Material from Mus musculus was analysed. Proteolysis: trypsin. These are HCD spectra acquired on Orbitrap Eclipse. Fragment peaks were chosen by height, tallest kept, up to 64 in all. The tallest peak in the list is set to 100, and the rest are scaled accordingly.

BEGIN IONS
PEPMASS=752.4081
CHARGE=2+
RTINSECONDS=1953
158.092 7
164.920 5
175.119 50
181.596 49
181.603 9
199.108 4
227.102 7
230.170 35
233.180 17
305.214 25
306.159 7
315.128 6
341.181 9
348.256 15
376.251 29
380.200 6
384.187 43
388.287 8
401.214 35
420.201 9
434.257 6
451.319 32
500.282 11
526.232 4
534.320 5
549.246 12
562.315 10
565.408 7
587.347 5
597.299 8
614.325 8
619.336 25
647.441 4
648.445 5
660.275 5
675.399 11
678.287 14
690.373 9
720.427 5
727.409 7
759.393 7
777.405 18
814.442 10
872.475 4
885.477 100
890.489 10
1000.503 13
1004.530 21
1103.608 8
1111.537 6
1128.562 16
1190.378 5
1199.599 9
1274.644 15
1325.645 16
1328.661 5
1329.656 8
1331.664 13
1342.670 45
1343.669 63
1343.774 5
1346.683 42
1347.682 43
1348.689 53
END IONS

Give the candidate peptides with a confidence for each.
[+304.2071]-AQDASLNVPER
Conf.: 99%

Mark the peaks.
158.09 is y1-NH3, 175.12 is y1, 199.11 is internal-PE-CO, 227.10 is internal-PE, 305.21 is whole tag, 315.13 is internal-QDA, 348.26 is a1, 376.25 is b1, 384.19 is y3-NH3, 401.21 is y3, 500.28 is y4, 597.30 is y5-NH3, 614.33 is y5, 619.34 is b3, 690.37 is b4, 727.41 is y6, 759.39 is b5-H2O, 777.41 is b5, 814.44 is y7, 872.48 is b6-H2O, 885.48 is y8, 890.49 is b6, 1000.50 is y9, 1004.53 is b7, 1103.61 is b8, 1111.54 is y10-NH3, 1128.56 is y10

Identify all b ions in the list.
b1, b3, b4, b5, b6, b7 and b8.

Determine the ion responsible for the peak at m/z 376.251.
m/z 376.251 = b1; the first residue (A), charge 1+.